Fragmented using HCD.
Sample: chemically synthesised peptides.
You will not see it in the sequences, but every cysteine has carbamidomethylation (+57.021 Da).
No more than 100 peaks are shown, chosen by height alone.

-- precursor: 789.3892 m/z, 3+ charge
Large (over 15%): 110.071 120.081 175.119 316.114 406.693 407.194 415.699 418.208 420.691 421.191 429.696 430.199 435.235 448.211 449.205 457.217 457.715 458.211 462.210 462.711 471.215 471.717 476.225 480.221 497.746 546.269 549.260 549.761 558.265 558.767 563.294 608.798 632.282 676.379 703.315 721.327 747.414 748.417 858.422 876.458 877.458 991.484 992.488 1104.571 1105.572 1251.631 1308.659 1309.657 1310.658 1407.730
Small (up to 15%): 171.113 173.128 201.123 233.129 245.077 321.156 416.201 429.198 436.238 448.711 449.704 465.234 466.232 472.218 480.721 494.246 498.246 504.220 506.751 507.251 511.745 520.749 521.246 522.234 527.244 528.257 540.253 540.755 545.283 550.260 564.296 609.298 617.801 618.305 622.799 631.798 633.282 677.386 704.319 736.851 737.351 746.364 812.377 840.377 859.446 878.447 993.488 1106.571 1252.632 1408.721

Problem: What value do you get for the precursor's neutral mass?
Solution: 2365.146 Da = 3 × (m/z − 1.00728).

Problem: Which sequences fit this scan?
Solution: EGPTHQAHTVGFLDEAIQPYR [0.99]

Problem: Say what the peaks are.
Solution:
991.48  y8
876.46  y7
435.24  y3
471.22  b9-H2O^2
1308.66  y11
747.41  y6
110.07  imm. H
992.49  y8 M+1
549.26  b11-H2O^2
1104.57  y9
418.21  y3-NH3
1309.66  y11 M+1
676.38  y5
563.29  y4
420.69  b8-H2O^2
471.72  b9-H2O^2 M+1
549.76  b11-H2O^2 M+1
558.27  b11^2
703.32  b7-H2O
175.12  y1
877.46  y7 M+1
1105.57  y9 M+1
429.70  b8^2
480.22  b9^2
632.28  b6-H2O
120.08  imm. F
748.42  y6 M+1
546.27  y4-NH3
421.19  b8-H2O^2 M+1
721.33  b7
1407.73  y12
316.11  internal-DEA
1251.63  y10
558.77  b11^2 M+1
430.20  b8^2 M+1
1310.66  y11 M+2
521.25  b10-NH3^2
436.24  y3 M+1
504.22  b5-H2O
633.28  b6-H2O M+1
677.39  y5 M+1
993.49  y8 M+2
704.32  b7-H2O M+1
520.75  b10-H2O^2
321.16  y2-NH3
1408.72  y12 M+1
840.38  b8-H2O
550.26  b11-H2O^2 M+2
173.13  internal-TV-CO
429.20  internal-LDEA
522.23  b5
564.30  y4 M+1
480.72  b9^2 M+1
245.08  internal-DE
545.28  y4-H2O
1252.63  y10 M+1
201.12  internal-TV
622.80  b12-H2O^2
737.35  b14-H2O^2 M+1
736.85  b14-H2O^2
1106.57  y9 M+2
472.22  b9-H2O^2 M+2
631.80  b12^2

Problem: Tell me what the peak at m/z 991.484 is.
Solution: Identity of m/z 991.484: y8 - the last 8 residues (DEAIQPYR), charge 1+.

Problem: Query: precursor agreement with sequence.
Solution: The calculated m/z comes out at 789.3890, for an error of +0.3 ppm.

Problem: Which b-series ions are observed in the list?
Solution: b5, b7, b8, b9, b11 and b12.

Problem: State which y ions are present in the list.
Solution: y1, y3, y4, y5, y6, y7, y8, y9, y10, y11 and y12.